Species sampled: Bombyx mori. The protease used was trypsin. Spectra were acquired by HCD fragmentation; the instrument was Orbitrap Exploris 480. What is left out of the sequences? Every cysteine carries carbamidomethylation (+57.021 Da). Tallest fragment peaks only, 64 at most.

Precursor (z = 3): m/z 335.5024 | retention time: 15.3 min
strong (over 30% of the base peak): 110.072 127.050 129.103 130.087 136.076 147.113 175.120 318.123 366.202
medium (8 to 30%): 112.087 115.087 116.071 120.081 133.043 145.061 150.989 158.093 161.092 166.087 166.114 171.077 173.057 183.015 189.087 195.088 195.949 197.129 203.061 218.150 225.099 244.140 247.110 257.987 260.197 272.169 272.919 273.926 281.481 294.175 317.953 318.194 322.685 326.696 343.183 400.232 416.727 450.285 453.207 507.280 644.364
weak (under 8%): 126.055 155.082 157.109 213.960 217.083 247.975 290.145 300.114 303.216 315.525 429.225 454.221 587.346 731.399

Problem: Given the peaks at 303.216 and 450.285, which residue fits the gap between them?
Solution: Gap: 147.069 | Match: phenylalanine (F) | Residue mass: 147.068

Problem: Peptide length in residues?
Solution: A total of 9 residues.

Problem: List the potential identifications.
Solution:
1) GDTSGHFKR (confidence 99%)

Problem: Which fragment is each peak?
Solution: y1+ at 175.12 | Imm-H at 110.07 | y6++ at 366.20 | y4++ at 294.18 | y3+ at 450.29 | y5++ at 322.69 | a2+ at 145.06 | Imm-R-NH3 at 112.09 | y7++ at 416.73 | y5+ at 644.36 | y1-NH3+ at 158.09 | b2+ at 173.06 | Imm-F at 120.08 | y2+ at 303.22 | y6+ at 731.40 | y4+ at 587.35 | y1-H2O+ at 157.11

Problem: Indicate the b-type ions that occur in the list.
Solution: b2.

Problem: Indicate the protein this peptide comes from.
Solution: Annexin (692381, Q9NL61), residues 149 to 157; it is shared, with other genes numbering 1.

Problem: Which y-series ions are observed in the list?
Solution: y1, y2, y3, y4, y5, y6 and y7.